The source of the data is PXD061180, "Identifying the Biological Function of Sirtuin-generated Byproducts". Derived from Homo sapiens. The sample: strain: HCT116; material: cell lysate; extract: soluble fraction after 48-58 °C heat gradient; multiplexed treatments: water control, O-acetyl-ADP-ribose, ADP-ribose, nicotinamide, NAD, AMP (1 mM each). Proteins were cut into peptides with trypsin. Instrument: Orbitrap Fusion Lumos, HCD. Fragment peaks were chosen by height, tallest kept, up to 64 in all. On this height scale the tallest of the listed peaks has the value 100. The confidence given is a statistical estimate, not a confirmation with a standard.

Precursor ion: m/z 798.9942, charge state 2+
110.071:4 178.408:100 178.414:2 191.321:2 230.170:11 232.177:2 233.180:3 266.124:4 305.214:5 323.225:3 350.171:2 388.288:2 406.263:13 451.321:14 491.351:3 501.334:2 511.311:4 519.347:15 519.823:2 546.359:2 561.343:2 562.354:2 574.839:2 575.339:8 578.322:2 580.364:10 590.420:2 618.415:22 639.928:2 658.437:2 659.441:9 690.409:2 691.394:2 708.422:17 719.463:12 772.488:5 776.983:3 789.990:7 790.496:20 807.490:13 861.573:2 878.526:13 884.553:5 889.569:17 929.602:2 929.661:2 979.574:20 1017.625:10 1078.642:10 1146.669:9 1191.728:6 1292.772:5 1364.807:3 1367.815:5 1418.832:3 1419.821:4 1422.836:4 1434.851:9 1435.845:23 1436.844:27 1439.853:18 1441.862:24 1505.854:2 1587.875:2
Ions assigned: 451.32 = y1 +K[TMTpro] | 580.36 = y2 +E | 708.42 = y3 +Q | 807.49 = y4 +V | 878.53 = y5 +A | 979.57 = y6 +T | 1078.64 = y7 +V | 1191.73 = y8 +L | 406.26 = b1 +[TMTpro]-T | 519.35 = b2 +L | 618.42 = b3 +V | 719.46 = b4 +T | 790.50 = b5 +A | 889.57 = b6 +V | 1017.63 = b7 +Q | 1146.67 = b8 +E | 562.35 = y2-18 | 690.41 = y3-18 | 691.39 = y3-17 | 501.33 = b2-18 | 772.49 = b5-18 | 491.35 = a2 | 590.42 = a3 | 861.57 = a6 | 789.99 = prec-18^2+ | 305.21 = whole tag
Putative peptide: [TMTpro]-TLVTAVQEK[TMTpro]
Certainty: firm
Other candidates: n/a
Formula: C59[13C]14H127N13[15N]4O21
Theoretical neutral mass: 1595.9744 Da
Error: -0.3 ppm
Cleavages seen: 8 of 8
Source protein: RWD domain-containing protein 1 (RWDD1, Q9H446)
Position in protein: 102-110
Termini: one end was not made by the enzyme